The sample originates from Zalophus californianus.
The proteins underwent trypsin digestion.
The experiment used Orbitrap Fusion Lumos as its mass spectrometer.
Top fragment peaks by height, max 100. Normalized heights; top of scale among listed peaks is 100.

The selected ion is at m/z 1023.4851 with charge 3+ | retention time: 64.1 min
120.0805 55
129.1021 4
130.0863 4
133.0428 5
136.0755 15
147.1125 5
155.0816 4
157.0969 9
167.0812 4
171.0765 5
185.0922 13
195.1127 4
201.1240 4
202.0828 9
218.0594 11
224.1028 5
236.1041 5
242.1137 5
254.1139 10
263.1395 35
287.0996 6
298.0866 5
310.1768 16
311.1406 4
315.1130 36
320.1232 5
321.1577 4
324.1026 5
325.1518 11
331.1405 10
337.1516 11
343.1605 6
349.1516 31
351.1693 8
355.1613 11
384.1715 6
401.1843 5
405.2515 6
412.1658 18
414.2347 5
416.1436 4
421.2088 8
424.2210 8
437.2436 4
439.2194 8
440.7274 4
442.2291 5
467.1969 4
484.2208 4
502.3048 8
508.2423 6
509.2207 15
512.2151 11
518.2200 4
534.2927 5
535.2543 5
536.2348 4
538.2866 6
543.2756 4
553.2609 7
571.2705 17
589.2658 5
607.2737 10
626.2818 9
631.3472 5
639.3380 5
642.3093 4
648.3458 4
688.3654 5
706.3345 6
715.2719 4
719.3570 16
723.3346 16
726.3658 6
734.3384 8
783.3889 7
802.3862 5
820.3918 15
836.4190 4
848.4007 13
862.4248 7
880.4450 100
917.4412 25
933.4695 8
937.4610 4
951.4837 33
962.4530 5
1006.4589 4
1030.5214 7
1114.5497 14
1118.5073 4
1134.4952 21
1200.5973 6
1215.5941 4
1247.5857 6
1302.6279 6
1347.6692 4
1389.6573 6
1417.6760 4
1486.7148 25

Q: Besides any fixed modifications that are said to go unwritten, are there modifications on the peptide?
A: Yes. Modification entry: carbamidomethylation on C1.

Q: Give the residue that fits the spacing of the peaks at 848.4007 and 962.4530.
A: A difference of 114.0523 is observed; it matches asparagine (N), residue mass 114.0429.

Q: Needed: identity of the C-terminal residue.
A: It is lysine (K).

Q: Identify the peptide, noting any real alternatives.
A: {"C[Carbamidomethyl]GPPPPIENGDITSFPSSTYAPGSTVEYK": "90%"}

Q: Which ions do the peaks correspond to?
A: 147.11 y1, 310.18 y2, 439.22 y3, 538.29 y4, 639.34 y5, 726.37 y6, 783.39 y7, 880.45 y8, 440.73 y8^2+, 951.48 y9, 1114.55 y10, 1215.59 y11, 1302.63 y12, 1389.66 y13, 1486.71 y14, 218.06 b2, 315.11 b3, 412.17 b4, 509.22 b5, 719.36 b7, 848.40 b8, 962.45 b9, 1134.50 b11, 1247.59 b12, 129.10 y1-H2O, 130.09 y1-NH3, 421.21 y3-H2O, 862.42 y8-H2O, 933.47 y9-H2O, 1417.68 y27-NH3^2+, 133.04 a1, 384.17 a4, 155.08 GP internal, 157.10 PS-CO internal, 167.08 PS-H2O internal, 185.09 PS internal, 195.11 PP internal, 201.12 TV internal, 224.10 PGS-H2O internal, 242.11 PGS internal, 287.10 NGD internal, 343.16 PGST internal, 405.25 PPPI internal, 416.14 ENGD internal, 437.24 PPIE internal, 442.23 PGSTV internal, 502.30 PPPPI internal, 534.29 PPPIE internal, 536.23 PSSTY internal, 571.27 PGSTVE internal, 607.27 PSSTYA internal, 626.28 PIENGD internal, 631.35 PPPPIE internal, 120.08 imm. F, 136.08 imm. Y

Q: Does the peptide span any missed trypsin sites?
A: It has none.

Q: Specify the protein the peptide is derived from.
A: Complement factor H isoform X1 (CFH, A0A6P9ETT6), residues 829 to 857.

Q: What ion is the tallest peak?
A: m/z 880.4450, ion y8, the last 8 residues (PGSTVEYK), charge 1+.